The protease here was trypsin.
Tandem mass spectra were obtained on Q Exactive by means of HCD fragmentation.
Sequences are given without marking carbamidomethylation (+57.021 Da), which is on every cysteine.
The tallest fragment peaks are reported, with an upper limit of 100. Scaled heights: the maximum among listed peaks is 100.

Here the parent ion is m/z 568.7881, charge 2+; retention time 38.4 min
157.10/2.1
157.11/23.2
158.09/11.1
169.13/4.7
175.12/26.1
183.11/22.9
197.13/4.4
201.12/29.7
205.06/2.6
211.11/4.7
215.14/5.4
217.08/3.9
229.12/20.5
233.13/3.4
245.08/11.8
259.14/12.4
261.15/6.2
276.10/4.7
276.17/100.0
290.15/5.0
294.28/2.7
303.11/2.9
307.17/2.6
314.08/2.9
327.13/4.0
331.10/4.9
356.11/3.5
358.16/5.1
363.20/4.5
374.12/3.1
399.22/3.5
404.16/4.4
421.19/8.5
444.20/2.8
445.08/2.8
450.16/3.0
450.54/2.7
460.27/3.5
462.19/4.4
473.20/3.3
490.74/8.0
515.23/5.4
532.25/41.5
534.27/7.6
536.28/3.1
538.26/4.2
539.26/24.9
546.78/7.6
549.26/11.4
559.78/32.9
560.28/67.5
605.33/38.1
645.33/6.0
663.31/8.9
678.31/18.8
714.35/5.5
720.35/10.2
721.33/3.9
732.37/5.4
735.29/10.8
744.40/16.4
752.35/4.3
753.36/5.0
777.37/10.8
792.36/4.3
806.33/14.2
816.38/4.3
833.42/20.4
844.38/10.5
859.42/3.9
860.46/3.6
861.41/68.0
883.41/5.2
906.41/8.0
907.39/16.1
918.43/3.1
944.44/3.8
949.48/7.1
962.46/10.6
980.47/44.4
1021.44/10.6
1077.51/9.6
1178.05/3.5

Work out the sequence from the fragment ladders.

A precursor at m/z 568.7881 with charge 2+ means a neutral mass of 1135.562 Da.

With water plus a proton (19.018) as the starting point, the y ladder from the C-terminus reads:
y1 175.12: +156.10 = R
y2 276.17: +101.05 = T
y(n) 605.33: +329.16 = a gap of unknown composition
y(n) 720.35: +115.02 = D
y(n) 883.41: +163.06 = Y
y(n) 980.47: +97.06 = P
MH+ exceeds the last y ion by 156.10, corresponding to R

b series, N-terminal end first, starting from the mass of a proton (1.007):
b(n) 532.25: +531.24 = a gap of unknown composition
b(n) 732.37: +200.12 = a gap consistent with L/I + S, or T + V
b(n) 861.41: +129.04 = E
b(n) 962.46: +101.05 = T
Delta mass, final b ion to full peptide (MH+ minus water): 156.10 = R

Sequence with mass gaps: RPYD[gap 200.12]ETR.

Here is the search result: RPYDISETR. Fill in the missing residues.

200.12 = IS (calculated 200.116)
The peptide's calculated mass is 1135.562 Da.

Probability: 99%
Assigned peaks:
m/z 157.11: y1-H2O
m/z 158.09: y1-NH3
m/z 175.12: y1
m/z 183.11: IS-H2O internal
m/z 201.12: IS internal
m/z 217.08: SE internal
m/z 229.12: DI internal
m/z 259.14: y2-NH3
m/z 276.17: y2
m/z 399.22: b3-H2O
m/z 490.74: y8++
m/z 515.23: b4-NH3
m/z 532.25: b4
m/z 559.78: parent-H2O++
m/z 560.28: parent-NH3++
m/z 605.33: y5
m/z 714.35: b6-H2O
m/z 720.35: y6
m/z 732.37: b6
m/z 833.42: a7
m/z 844.38: b7-NH3
m/z 861.41: b7
m/z 883.41: y7
m/z 944.44: b8-H2O
m/z 962.46: b8
m/z 980.47: y8